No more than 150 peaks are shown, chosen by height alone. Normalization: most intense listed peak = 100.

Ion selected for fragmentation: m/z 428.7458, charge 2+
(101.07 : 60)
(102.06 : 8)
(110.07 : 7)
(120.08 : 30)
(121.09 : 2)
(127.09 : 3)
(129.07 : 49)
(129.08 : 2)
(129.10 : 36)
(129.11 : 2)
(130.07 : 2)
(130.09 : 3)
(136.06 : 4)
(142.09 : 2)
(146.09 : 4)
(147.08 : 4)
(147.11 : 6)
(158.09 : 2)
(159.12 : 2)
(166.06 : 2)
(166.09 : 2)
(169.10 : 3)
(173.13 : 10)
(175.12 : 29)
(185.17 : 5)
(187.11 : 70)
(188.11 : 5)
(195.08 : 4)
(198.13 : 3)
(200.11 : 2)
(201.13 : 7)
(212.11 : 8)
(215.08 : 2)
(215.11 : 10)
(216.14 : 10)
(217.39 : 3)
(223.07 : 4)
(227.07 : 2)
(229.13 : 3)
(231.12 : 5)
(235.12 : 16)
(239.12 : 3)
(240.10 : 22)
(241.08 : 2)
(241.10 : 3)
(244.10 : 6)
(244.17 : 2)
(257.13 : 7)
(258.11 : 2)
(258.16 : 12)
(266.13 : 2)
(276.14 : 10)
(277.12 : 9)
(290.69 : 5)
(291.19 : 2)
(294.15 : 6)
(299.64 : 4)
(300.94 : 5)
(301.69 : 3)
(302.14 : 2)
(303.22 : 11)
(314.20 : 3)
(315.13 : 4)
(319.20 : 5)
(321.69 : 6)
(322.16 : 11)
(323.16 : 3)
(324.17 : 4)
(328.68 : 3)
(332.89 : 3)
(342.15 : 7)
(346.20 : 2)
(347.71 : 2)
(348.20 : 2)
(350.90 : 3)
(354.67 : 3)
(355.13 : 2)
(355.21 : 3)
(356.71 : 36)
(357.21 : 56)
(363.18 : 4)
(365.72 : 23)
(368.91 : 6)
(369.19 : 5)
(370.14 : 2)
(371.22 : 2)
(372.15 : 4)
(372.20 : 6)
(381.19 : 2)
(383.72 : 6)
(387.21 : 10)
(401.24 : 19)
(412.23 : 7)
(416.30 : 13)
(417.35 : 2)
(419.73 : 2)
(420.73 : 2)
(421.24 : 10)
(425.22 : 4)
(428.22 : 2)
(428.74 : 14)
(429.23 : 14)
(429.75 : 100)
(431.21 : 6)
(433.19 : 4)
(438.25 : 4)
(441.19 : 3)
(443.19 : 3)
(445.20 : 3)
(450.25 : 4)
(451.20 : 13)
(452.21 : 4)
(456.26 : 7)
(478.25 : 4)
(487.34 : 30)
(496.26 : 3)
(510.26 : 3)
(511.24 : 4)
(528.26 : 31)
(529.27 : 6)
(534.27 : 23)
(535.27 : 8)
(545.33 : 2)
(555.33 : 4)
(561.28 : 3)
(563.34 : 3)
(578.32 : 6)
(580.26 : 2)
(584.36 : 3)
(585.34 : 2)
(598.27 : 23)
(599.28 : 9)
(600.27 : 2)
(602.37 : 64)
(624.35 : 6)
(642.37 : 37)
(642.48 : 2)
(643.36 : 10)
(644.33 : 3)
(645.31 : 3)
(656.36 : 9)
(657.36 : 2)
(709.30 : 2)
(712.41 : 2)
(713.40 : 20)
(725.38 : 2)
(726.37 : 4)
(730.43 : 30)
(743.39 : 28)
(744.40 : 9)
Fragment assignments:
  101.07 imm(Q)
  110.07 imm(H)
  120.08 imm(F)
  121.09 imm(F) 13C
  166.09 y1
  173.13 a2
  201.13 b2
  276.14 y2-H2O
  277.12 y2-NH3
  294.15 y2
  328.68 y5++
  346.20 b6++
  372.20 y6++
  428.74 parent++
  431.21 y3
  528.26 y4
  529.27 y4 13C
  545.33 b5-H2O
  563.34 b5
  656.36 y5
  657.36 y5 13C
  725.38 y6-H2O
  726.37 y6-NH3
  743.39 y6
  744.40 y6 13C
Hits:
- ISKPHQF | 0.80

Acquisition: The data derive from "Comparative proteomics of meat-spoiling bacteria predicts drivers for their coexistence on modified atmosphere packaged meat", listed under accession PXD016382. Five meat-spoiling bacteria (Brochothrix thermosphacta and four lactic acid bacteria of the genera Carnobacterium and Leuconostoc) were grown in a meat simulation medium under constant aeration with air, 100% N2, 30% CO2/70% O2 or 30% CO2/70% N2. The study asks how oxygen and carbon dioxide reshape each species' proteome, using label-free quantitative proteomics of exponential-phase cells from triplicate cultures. The sample: material: bacterial cells; medium: meat simulation medium; time: exponential growth phase. The digest was prepared with trypsin. The instrument in this experiment was Q Exactive HF-X; ions were fragmented by HCD.